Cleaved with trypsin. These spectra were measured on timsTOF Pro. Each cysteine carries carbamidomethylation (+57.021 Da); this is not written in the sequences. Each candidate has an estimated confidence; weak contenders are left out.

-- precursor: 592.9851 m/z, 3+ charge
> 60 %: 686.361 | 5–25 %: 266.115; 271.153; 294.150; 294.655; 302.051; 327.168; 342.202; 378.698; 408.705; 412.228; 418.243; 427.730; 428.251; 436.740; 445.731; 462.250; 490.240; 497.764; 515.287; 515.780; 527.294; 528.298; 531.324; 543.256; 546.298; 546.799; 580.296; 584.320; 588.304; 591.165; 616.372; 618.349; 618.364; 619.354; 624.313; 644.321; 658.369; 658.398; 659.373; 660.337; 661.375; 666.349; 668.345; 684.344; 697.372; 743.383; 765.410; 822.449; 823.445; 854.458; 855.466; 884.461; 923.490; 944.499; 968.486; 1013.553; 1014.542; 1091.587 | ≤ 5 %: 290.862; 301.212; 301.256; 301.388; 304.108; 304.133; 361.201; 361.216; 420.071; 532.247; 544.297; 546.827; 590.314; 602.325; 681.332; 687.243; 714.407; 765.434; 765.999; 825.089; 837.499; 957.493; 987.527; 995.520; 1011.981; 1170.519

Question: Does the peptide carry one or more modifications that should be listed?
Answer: Negative.

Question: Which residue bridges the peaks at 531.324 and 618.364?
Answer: The distance between the peaks is 87.040, which fits the residue mass of serine (S), 87.032.

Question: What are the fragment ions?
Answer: b5 2+ = 294.150 | PATG internal = 327.168 | b3 = 361.201 | y3 = 361.216 | y4 = 418.243 | b8 2+ = 427.730 | y9 2+ = 462.250 | b4 = 490.240 | y10 2+ = 497.764 | y5 = 531.324 | y11 2+ = 546.298 | b11 2+ = 580.296 | y6 = 618.364 | a6 = 658.369 | b6-H2O = 668.345 | b6 = 686.361 | b7-H2O = 765.410 | y7 = 765.434 | y8 = 822.449 | b8 = 854.458 | y9 = 923.490 | y11 = 1091.587

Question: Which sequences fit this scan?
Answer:
  FRGEPVPATGFSIGVSR (confident)

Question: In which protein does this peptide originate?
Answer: Histidine--tRNA ligase (hisS, Q579Q8), residues 344 to 360.

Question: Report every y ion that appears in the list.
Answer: y3, y4, y5, y6, y7, y8, y9, y10 and y11.